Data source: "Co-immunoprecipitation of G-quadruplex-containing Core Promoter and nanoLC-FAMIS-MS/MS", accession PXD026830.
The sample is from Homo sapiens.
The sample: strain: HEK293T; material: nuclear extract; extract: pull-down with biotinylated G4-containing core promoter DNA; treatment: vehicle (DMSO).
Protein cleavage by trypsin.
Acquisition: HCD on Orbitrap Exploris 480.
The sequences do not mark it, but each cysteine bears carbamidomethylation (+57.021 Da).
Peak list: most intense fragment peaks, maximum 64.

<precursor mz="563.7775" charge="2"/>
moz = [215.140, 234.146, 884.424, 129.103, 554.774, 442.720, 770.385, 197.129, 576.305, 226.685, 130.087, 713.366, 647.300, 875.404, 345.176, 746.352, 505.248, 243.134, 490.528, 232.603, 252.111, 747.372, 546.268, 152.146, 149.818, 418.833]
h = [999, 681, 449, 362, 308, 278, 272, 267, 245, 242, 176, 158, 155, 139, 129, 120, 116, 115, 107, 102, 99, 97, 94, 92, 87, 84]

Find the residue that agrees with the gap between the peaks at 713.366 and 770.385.
With a residue mass of 57.021, glycine (G) matches the gap of 57.019.

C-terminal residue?
Lysine, i.e. K.

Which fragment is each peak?
| m/z | ion |
|---|---|
| 129.103 | y1-H2O |
| 130.087 | y1-NH3 |
| 215.140 | a2 |
| 234.146 | y2 |
| 243.134 | b2 |
| 252.111 | internal HN |
| 345.176 | y3-H2O |
| 442.720 | y8²⁺ |
| 554.774 | precursor-H2O²⁺ |
| 576.305 | y5 |
| 647.300 | b6-H2O |
| 713.366 | y6 |
| 746.352 | b7-H2O |
| 770.385 | y7 |
| 875.404 | b8-H2O |
| 884.424 | y8 |

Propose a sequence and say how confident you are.
EINGHNVESK
Probability: 99%
Lower-ranked matches: n/a